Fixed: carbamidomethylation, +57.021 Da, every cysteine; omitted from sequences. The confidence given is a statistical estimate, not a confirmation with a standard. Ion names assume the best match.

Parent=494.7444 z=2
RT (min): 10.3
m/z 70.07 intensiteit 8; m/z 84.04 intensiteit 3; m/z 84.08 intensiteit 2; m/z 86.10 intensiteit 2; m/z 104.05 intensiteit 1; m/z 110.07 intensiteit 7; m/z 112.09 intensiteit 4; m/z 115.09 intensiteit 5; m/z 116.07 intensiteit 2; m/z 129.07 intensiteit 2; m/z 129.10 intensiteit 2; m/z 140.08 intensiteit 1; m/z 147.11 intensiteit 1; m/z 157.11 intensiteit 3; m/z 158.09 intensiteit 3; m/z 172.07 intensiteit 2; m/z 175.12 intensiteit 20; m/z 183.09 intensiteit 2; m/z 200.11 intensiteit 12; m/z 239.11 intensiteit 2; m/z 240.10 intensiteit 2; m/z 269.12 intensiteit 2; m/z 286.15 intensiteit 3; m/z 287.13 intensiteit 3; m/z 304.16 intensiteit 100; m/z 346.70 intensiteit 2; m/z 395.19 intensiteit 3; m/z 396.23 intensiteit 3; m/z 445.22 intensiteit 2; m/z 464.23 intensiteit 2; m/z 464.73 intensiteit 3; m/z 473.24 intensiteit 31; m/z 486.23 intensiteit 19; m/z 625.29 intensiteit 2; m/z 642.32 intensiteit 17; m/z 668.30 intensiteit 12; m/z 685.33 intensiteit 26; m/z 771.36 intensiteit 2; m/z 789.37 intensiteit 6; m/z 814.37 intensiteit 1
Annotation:
70.07: imm(P)
84.04: imm(E-H2O)
112.09: imm(R-NH3)
157.11: y1-H2O
158.09: y1-NH3
175.12: y1
200.11: b1
286.15: y2-H2O
287.13: y2-NH3
304.16: y2
395.19: y7^2
486.23: prec-NH3^2
668.30: b6-NH3
685.33: b6
771.36: y7-H2O
789.37: y7
814.37: b7
Shortlist:
1) (carb)-RPTTADER, 90%
Mods: carbamylation on the N-terminus
Formula: C38H65N15O16
Calculated monoisotopic mass: 987.4734 Da
Precursor error: +0.9 ppm
Cleavages seen: 3 of 7
Source protein: E3 ubiquitin-protein ligase Topors (TOPORS, Q9NS56)
Residues: 238-245
Neutral mass: 987.474 Da
Order not shown by the fragments: P2-D6

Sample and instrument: Sample from Homo sapiens. The peptides come from proteins digested with trypsin. The fragmentation method was HCD.